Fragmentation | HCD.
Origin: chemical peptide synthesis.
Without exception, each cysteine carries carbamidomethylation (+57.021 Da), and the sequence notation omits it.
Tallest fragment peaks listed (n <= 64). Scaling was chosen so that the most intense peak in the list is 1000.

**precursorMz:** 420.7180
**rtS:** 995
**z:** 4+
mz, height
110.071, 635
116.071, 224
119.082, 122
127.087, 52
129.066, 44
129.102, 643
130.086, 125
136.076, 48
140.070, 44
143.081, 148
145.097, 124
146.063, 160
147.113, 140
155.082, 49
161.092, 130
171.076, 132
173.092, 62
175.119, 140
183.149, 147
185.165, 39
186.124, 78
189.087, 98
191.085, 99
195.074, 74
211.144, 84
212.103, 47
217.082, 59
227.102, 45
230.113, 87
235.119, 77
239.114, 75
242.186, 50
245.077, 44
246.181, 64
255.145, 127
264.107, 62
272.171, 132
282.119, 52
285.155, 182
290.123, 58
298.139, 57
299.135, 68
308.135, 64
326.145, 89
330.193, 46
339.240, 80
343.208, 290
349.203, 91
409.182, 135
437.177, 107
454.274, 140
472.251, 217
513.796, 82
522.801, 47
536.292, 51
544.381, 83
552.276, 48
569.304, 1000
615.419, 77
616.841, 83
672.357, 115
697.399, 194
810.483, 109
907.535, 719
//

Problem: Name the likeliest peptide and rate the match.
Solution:
1. MSTQSTHPLKPEAPR (prob. 0.99)

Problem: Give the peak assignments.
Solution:
175.119  y1 +R
272.171  y2 +P
343.208  y3 +A
472.251  y4 +E
569.304  y5 +P
285.155  y5++
697.399  y6 +K
349.203  y6++
810.483  y7 +L
907.535  y8 +P
454.274  y8++
522.801  y9++ +H
616.841  y11++ +ST
255.145  y2-NH3
552.276  y5-NH3
513.796  y9-H2O++
672.357  y12-NH3++
191.085  a2
161.092  ST-CO internal
171.076  ST-H2O internal
183.149  PL-CO internal
189.087  ST internal
211.144  PL internal
212.103  TQ-H2O internal
227.102  PE internal
230.113  TQ internal
235.119  HP internal
239.114  TH internal
242.186  LK internal
298.139  PEA internal
308.135  STH-H2O internal
326.145  STH internal
339.240  PLK internal
110.071  imm(H)

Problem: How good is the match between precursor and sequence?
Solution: The calculated value is m/z 420.7188, and the resulting error is -1.9 ppm.

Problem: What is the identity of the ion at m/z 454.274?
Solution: m/z 454.274 = y8++; the last 8 residues (PLKPEAPR), charge 2+.

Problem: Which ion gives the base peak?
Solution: m/z 569.304 represents y5, namely the last 5 residues (PEAPR), charge 1+.

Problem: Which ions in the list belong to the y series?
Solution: y1, y2, y3, y4, y5, y6, y7, y8, y9 and y11.